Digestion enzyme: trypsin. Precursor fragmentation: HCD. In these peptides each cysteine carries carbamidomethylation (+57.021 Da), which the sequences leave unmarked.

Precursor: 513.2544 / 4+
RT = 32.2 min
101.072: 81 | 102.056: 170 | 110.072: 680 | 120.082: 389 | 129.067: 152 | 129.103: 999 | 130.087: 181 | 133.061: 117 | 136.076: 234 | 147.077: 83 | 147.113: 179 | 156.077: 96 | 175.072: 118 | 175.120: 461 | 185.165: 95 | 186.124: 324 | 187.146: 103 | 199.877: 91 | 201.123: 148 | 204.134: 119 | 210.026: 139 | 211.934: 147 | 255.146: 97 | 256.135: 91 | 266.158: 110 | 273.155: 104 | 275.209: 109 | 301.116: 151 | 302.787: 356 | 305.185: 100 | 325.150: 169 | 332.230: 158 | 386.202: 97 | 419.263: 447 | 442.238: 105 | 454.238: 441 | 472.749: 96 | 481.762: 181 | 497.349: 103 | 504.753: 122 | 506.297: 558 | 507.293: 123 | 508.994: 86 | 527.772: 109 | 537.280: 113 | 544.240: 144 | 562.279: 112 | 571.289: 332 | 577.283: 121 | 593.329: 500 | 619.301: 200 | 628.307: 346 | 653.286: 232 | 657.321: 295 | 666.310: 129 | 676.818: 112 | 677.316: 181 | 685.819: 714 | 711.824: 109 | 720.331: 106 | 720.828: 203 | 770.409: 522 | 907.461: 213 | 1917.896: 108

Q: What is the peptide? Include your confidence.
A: EREELIHFSNDSSSSGKK
Confidence: 99%

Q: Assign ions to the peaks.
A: y1 +K 147.113, y2 +K 275.209, y3 +G 332.230, y4 +S 419.263, y5 +S 506.297, y6 +S 593.329, b4 544.240, b5 +L 657.321, b6 +I 770.409, b7 +H 907.461, b7²⁺ 454.238, b8²⁺ +F 527.772, b9²⁺ +S 571.289, b10²⁺ +N 628.307, b11²⁺ +D 685.819, y1-H2O 129.103, y1-NH3 130.087, b9-H2O²⁺ 562.279, b10-H2O²⁺ 619.301, b11-H2O²⁺ 676.818, b11-NH3²⁺ 677.316, b12-H2O²⁺ 720.331, b12-NH3²⁺ 720.828, a1 102.056, precursor-NH3⁴⁺ 508.994, int(SS-CO) 147.077, int(SS) 175.072, int(GK) 186.124, int(SGK-H2O) 255.146, int(SGK) 273.155, imm(H) 110.072, imm(F) 120.082

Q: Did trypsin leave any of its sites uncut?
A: Missed cleavage count: 2; located after R2 and K17.

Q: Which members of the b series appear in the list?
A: b4, b5, b6, b7, b8, b9, b10 and b11.

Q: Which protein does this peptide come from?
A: Microtubule-associated protein (Map4, A0A8I5ZRQ1, Rattus norvegicus), residues 397 to 414.